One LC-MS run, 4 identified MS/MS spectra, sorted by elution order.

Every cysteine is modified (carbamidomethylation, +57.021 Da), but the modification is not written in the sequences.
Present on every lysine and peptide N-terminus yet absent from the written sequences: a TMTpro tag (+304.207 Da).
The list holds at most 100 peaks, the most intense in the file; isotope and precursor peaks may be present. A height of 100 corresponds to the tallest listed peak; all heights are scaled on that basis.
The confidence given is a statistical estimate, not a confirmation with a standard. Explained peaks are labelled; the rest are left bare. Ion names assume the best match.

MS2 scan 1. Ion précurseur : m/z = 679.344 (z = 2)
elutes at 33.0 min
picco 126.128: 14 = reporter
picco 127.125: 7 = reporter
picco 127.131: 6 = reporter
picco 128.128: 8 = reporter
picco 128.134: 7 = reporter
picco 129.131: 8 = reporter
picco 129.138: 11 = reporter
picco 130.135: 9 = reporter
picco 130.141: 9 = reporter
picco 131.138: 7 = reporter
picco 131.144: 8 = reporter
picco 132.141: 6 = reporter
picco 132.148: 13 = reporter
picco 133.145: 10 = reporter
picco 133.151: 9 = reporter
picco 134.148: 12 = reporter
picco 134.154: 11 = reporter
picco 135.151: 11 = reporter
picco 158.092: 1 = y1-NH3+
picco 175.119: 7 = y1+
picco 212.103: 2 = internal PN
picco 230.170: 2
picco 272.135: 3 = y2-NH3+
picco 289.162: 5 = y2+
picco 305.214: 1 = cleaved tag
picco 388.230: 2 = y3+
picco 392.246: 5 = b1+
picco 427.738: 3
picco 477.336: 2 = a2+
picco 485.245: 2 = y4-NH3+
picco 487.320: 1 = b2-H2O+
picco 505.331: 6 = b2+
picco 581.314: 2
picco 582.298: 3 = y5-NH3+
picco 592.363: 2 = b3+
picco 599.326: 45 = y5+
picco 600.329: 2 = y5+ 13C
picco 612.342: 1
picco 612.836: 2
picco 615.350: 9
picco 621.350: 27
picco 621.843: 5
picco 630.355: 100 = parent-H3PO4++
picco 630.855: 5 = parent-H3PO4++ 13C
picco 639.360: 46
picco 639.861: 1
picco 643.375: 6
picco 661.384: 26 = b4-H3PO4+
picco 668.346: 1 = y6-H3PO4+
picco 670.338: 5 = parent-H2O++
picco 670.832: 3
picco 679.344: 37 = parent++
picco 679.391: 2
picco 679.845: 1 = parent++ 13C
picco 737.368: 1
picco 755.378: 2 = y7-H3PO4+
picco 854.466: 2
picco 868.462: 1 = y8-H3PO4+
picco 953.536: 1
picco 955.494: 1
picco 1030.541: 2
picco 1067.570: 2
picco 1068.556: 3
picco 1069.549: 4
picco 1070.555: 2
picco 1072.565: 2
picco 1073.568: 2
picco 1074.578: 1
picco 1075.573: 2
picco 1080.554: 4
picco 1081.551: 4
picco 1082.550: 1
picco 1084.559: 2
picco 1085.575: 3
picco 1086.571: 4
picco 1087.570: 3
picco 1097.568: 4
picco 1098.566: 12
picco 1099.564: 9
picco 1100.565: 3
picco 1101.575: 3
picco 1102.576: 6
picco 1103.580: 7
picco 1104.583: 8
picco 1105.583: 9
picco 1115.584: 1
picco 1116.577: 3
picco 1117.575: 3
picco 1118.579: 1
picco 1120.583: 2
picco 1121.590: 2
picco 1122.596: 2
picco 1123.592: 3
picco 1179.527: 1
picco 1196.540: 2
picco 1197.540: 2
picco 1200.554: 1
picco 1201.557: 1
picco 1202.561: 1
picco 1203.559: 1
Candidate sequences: {"SISS(+79.97)PNVNR": "99%"}
Calculated mass: 1356.6723 Da; Precursor neutral mass: 1356.673 Da; Order not fixed by the main ion series: P5-N6

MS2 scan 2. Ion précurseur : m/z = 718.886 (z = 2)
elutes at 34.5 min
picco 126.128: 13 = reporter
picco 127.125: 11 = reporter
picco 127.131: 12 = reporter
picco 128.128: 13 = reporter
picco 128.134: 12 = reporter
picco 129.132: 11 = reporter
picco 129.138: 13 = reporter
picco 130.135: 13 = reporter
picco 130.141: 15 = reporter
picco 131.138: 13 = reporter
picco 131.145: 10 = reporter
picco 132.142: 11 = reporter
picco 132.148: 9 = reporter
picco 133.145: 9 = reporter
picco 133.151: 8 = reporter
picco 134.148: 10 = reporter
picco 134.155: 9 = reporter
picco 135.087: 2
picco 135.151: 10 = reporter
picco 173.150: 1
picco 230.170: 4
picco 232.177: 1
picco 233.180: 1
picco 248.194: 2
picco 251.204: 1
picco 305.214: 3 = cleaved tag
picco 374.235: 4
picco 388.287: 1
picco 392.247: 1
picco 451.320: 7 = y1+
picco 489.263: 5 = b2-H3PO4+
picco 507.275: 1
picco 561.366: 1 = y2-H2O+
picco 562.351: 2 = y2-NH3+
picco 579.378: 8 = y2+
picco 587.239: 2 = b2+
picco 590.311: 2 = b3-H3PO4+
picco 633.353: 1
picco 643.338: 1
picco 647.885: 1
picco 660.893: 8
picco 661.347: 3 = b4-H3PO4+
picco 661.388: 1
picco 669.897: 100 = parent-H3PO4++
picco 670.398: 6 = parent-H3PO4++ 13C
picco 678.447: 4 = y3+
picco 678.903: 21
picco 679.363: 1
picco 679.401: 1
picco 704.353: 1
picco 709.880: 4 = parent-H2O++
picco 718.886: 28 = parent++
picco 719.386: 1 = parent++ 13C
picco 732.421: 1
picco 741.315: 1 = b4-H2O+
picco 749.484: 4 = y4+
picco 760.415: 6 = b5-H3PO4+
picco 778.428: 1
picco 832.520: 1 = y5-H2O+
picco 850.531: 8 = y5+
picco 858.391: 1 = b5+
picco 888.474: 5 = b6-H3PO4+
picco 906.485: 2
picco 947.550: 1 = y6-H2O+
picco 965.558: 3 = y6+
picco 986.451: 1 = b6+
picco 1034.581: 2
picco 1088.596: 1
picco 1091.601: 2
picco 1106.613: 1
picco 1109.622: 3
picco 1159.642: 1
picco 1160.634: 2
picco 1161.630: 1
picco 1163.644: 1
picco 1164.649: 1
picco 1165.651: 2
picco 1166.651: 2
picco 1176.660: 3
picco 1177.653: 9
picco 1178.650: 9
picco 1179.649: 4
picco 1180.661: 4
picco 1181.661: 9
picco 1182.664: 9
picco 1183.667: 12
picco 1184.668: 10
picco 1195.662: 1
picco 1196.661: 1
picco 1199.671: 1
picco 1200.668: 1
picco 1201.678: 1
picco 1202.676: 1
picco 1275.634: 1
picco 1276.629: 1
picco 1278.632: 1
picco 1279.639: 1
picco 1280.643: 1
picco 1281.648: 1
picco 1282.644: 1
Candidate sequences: {"S(+79.97)DTAVQK": "99%"}
Calculated mass: 1435.7569 Da; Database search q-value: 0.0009; Precursor neutral mass: 1435.757 Da; Order not fixed by the main ion series: none

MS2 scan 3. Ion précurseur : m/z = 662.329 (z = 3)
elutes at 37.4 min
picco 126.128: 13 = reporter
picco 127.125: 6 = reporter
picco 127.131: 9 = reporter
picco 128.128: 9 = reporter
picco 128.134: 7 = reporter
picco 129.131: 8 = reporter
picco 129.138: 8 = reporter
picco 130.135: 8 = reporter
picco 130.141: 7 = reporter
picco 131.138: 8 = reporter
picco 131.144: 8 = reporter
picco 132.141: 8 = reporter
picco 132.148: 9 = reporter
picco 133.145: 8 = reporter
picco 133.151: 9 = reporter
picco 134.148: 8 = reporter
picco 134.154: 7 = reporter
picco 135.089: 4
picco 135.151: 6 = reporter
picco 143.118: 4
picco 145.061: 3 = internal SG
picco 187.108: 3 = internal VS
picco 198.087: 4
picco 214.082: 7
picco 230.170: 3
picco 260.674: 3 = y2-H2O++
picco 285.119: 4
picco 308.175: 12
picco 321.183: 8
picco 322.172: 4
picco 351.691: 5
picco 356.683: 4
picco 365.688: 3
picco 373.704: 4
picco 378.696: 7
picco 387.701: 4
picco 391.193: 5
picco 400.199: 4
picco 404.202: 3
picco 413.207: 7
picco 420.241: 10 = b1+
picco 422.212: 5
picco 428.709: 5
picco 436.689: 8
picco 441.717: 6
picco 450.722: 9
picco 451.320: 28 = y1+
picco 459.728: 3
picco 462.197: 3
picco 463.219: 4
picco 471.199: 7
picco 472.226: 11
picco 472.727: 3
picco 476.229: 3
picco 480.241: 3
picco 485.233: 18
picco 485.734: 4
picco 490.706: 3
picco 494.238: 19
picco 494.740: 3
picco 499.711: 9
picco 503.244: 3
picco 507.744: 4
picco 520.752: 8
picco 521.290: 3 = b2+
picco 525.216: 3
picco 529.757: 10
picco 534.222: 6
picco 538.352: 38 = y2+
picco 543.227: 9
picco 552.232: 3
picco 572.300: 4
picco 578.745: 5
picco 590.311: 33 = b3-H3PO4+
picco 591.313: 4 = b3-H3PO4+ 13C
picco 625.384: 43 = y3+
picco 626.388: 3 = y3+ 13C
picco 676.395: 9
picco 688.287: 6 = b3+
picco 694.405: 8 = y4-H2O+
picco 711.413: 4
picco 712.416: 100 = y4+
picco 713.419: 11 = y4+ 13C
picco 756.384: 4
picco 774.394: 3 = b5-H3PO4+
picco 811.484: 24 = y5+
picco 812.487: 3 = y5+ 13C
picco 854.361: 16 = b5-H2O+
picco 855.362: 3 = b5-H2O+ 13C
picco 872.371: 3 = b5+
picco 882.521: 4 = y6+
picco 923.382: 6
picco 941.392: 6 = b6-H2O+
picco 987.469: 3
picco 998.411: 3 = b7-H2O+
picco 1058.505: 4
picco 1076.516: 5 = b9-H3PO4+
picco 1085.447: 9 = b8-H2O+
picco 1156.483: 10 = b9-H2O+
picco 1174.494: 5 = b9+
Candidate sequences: {"DTS(+79.97)PSSGSAVSSSK": "98%"}
Calculated mass: 1983.9647 Da; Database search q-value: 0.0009; Precursor neutral mass: 1983.965 Da; Order not fixed by the main ion series: P4-S5, S6-S8

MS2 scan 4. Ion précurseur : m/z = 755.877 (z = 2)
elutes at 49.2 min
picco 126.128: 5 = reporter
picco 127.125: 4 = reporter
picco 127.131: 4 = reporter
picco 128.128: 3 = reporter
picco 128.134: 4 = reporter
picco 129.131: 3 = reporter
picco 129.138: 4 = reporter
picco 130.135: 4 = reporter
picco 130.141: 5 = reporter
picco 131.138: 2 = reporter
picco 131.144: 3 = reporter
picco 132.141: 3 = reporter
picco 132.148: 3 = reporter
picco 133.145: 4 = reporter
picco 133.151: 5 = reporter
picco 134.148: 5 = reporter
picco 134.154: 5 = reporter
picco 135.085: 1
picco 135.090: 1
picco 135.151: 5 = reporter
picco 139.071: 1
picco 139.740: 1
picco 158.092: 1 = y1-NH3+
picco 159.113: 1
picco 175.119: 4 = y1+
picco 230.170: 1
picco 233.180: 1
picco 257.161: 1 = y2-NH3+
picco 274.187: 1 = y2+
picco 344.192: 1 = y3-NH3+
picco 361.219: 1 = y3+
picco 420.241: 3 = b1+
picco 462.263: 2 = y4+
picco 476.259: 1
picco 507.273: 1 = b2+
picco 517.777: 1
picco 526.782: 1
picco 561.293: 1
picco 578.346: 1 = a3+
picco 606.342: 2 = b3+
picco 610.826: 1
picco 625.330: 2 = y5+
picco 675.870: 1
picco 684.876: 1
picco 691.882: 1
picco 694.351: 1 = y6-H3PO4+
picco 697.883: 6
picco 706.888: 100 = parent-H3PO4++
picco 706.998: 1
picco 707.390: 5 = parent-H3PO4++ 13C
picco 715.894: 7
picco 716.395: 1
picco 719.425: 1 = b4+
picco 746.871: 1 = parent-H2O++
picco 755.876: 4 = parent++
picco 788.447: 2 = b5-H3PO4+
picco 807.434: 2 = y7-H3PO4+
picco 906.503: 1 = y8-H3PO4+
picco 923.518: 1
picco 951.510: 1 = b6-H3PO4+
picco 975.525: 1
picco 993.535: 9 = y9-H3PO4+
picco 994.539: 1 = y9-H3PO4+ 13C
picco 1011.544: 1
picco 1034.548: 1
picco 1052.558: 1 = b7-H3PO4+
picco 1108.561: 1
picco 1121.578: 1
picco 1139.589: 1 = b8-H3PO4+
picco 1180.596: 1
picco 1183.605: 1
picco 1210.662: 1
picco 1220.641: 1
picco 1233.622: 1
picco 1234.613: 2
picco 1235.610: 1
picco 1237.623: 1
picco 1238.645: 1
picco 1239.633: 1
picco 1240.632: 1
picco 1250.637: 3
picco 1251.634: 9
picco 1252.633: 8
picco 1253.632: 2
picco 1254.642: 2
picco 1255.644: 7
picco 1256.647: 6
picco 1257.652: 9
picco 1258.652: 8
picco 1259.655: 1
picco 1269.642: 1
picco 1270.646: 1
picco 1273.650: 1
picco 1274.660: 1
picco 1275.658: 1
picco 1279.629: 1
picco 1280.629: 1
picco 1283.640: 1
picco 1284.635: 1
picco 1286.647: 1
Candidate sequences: {"DSVLS(+79.97)YTSVR": "99%"}
Calculated mass: 1509.7401 Da; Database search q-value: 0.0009; Precursor neutral mass: 1509.739 Da; Order not fixed by the main ion series: none

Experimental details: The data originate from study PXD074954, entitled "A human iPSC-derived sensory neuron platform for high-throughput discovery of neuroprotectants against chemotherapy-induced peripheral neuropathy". The biological material was derived from Homo sapiens. The study builds a human iPSC-derived sensory neuron model of paclitaxel-induced axon degeneration and screens kinase inhibitors for neuroprotection, identifying STE20 kinases (MAP4K4, MINK1, TNIK) as targets. This dataset holds the 24 high-pH reversed-phase fractions of one TMTpro 18plex phosphoproteome multiplex, in which the compared conditions are mixed within each run. SDS lysis, reduction/alkylation, methanol/chloroform precipitation, Lys-C/trypsin digestion, Fe-NTA phosphopeptide enrichment, TMTpro 18plex labelling, high-pH reversed-phase fractionation into 24 fractions, LC-MS/MS on Orbitrap Ascend. Digestion: trypsin. Fragmentation by HCD; spectra measured on Orbitrap Ascend.